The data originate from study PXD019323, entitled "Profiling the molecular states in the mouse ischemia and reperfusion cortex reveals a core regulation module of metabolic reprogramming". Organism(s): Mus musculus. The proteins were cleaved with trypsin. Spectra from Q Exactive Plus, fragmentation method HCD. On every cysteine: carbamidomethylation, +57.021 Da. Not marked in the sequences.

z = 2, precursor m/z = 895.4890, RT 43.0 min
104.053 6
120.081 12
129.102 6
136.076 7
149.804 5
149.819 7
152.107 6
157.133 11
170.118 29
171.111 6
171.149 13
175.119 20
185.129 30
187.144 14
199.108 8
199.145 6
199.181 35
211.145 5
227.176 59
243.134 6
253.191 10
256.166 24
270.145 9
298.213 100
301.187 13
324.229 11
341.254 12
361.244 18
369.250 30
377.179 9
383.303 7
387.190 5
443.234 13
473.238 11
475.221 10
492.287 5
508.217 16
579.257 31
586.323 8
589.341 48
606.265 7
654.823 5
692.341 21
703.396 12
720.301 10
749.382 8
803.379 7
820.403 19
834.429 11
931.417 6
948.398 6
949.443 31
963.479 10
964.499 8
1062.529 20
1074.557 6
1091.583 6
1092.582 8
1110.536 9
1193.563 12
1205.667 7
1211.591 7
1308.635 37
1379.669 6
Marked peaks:
* 361.24 = y2+
* 492.29 = y3+
* 589.34 = y4+
* 834.43 = y6+
* 963.48 = y7+
* 1110.54 = y8+
* 1211.59 = y9+
* 1308.64 = y10+
* 654.82 = y10++
* 1379.67 = y11+
* 227.18 = b2+
* 298.21 = b3+
* 129.10 = y1-H2O+
* 473.24 = y7-H2O++
* 1193.56 = y9-H2O+
* 199.18 = a2+
* 157.13 = int(LA-CO)
* 185.13 = int(LA)
* 199.11 = int(PT)
* 256.17 = int(ALA)
* 270.15 = int(APT)
* 369.25 = int(LALA)
* 443.23 = int(PMK[hydroxyisobutyryl])
* 475.22 = int(PTFE)
* 606.27 = int(PTFEM)
* 720.30 = int(PTFEMN)
* 104.05 = immonium M
* 120.08 = immonium F
Hits:
  ILALAPTFEMNPMK[hydroxyisobutyryl]K (85%)
Modified residues: hydroxyisobutyrylation on K14 | Molecular formula: C82H136N18O22S2 | Calculated monoisotopic mass: 1788.9518 Da | Mass error: +6.5 ppm | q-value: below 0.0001 | Protein match: Contactin-1 (Cntn1, P12960) | Organism: Mus musculus